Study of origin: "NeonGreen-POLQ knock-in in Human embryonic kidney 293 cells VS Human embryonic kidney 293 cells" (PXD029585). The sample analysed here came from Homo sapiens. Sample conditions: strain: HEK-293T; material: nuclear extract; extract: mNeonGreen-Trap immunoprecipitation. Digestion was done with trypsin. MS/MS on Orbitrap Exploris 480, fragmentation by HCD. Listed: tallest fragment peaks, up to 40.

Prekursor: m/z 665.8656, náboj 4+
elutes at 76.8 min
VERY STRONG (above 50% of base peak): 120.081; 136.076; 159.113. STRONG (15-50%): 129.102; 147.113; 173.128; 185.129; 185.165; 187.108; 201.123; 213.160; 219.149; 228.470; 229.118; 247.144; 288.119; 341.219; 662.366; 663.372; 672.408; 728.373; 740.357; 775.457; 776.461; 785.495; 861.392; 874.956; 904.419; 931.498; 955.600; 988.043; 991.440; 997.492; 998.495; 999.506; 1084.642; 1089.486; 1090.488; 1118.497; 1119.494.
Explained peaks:
m/z 120.081: immonium F
m/z 136.076: immonium Y
m/z 159.113: a2+
m/z 874.956: y17++
m/z 663.372: y12++
m/z 129.102: y1-H2O+
m/z 201.123: y2-NH3+
m/z 147.113: y1+
m/z 288.119: internal TGE
m/z 931.498: y18++
m/z 988.043: y19++
m/z 187.108: b2+
m/z 728.373: y6+
Call: SVTGEIVLITGAGHGIGRLTAYEFAK
Estimated confidence: probable
Other possibilities: none found
Modifications: none
Molecular formula: C120H194N32O36
Error: -0.0 ppm
Matched intensity: 44%
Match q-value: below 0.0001
Precursor neutral mass: 2659.433 Da
Order not fixed by the main ion series: S1-V2, T3-V7, T10-H14, G15-T20, A21-A25